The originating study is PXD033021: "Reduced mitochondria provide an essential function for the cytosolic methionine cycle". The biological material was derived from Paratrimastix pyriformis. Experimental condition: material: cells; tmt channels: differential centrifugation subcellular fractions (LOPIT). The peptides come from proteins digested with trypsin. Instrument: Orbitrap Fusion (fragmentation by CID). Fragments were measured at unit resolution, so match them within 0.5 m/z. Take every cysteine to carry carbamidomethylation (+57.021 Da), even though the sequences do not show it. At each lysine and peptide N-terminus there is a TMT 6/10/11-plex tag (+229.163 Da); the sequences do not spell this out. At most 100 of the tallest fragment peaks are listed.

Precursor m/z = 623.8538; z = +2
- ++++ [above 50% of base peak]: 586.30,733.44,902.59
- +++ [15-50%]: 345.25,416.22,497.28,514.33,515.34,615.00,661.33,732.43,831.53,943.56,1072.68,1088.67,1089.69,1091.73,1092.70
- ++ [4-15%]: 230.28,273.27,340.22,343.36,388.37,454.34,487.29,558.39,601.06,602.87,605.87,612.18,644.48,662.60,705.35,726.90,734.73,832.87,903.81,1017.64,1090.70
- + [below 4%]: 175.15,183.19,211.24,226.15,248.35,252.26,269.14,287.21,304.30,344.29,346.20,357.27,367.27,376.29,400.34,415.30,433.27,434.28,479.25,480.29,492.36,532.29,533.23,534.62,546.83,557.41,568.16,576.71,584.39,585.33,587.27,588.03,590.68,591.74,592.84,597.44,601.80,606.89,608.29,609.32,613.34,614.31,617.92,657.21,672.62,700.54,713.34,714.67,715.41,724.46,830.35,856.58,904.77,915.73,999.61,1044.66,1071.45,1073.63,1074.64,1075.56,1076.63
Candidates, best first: {"DAVAFPLER": "99%"}
Formula: C54[13C]4H92N13[15N]O16; Theoretical neutral mass: 1245.6920 Da; Error: +0.8 ppm; Intensity explained: 61%; Protein match: Dynein heavy chain 2 (PAPYR_7518, A0ABQ8UCZ1); Residues: 1897-1905; Observed mass: 1245.693 Da; Order taken from the database: P6-L7
Peak identities:
- 175.15: y1+
- 287.21: y2-NH3+
- 304.30: y2+
- 345.25: b1+
- 388.37: a2+
- 416.22: b2+
- 487.29: a3+
- 497.28: b3-H2O+ or y4-NH3+
- 514.33: y4+
- 515.34: b3+
- 558.39: a4+
- 586.30: b4+
- 587.27: b4+ 13C
- 615.00: parent-H2O++
- 661.33: y5+
- 732.43: y6+
- 733.44: b5+
- 831.53: y7+
- 902.59: y8+
- 943.56: b7+
- 1044.66: a8+
- 1072.68: b8+
- 1073.63: b8+ 13C